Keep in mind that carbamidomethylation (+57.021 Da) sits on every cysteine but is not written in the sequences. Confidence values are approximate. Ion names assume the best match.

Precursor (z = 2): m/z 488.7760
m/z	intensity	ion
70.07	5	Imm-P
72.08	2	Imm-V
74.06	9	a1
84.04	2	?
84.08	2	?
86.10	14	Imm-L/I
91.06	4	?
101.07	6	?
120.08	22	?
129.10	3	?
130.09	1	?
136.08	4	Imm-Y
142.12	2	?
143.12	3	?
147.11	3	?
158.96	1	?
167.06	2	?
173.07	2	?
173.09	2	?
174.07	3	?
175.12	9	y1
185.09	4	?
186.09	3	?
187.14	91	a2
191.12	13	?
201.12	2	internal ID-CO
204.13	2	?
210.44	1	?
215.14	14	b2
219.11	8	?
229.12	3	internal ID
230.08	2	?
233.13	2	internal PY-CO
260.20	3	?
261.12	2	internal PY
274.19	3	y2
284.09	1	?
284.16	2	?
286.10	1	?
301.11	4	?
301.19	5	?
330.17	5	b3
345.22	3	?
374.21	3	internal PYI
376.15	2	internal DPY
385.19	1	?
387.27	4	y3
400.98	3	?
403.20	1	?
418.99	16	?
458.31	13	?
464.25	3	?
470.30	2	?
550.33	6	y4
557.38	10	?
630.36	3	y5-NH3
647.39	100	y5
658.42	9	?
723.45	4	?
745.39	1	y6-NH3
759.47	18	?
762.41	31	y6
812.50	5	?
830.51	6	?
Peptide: TIDPYIVR
Certainty: very high
Formula: C45H73N11O13
Theoretical neutral mass: 975.5389 Da
Precursor mass error: -1.5 ppm
Explained intensity: 61%
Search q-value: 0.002
Source protein: Peptide/opine/nickel ABC uptake transporter, substrate-binding protein (NCAV_0776, A0A2K5AQR5)
Residues whose order the peaks leave open: T1-I2

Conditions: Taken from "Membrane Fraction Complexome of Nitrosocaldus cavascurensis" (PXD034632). The sample was obtained from Candidatus Nitrosocaldus cavascurensis. Sample details: material: cell membrane fraction; medium: freshwater medium with 1 mM ammonium chloride and 1 mM pyruvate; setting: bioreactor batch culture at 68 °C, pH 7.0; extract: n-dodecyl-beta-D-maltoside solubilized membrane proteins, blue-native PAGE gel bands. The proteins underwent trypsin digestion. MS instrument: Q Exactive HF. Fragment m/z values are singly charged equivalents where a charge could be assigned, and as recorded otherwise.